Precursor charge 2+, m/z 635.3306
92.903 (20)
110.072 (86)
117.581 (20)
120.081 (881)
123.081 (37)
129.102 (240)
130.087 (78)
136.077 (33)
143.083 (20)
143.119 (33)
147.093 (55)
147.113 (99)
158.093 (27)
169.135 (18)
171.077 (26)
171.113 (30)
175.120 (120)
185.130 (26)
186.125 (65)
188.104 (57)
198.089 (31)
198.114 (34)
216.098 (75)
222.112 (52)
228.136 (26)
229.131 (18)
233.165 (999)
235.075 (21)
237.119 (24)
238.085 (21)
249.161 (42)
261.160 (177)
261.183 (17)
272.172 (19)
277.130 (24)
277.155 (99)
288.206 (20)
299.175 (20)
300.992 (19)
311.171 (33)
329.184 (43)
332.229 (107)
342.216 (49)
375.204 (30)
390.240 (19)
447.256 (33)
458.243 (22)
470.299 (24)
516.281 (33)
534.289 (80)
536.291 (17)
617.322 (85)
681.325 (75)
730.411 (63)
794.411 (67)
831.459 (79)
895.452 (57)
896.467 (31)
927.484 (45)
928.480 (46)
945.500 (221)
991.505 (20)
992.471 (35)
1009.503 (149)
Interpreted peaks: imm. F (120.081), y1-H2O (129.102), y1-NH3 (130.087), y1 (147.113), int(GK) (186.125), int(NT-CO) (188.104), int(NT-H2O) (198.089), int(NT) (216.098), int(IN) (228.136), a2 (233.165), int(M[+15.9949]S) (235.075), b2 (261.160), int(INT-H2O) (311.171), int(INT) (329.184), y3 (332.229), b3 (375.204), y4 (447.256), b4-H2O (458.243), y5-H2O (516.281), y5 (534.289), y6-CH4SO (617.322), y6 (681.325), y7-CH4SO (730.411), y7 (794.411), y8-CH4SO (831.459), y8 (895.452), y9-CH4SO (945.500), y9-NH3 (992.471), y9 (1009.503)
Proposed peptide: FINTLM[+15.9949]SDGKK (prob. 0.99)
PTMs: oxidation on M6
Precursor mass error: +2.5 ppm
Share of listed intensity explained: 77%
Species: Nitrospira moscoviensis
Measured neutral mass: 1268.647 Da

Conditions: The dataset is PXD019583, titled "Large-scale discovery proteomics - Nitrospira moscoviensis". The sample was sourced from Nitrospira moscoviensis. Sample conditions: strain: M-1; genome: NZ_CP011801.1; material: cells; medium: NOB mineral salts medium with nitrite; setting: membrane bioreactor, steady state; extract: membrane protein fraction (DDM solubilised). Digestion of the proteins employed trypsin. MS/MS acquired on Q Exactive.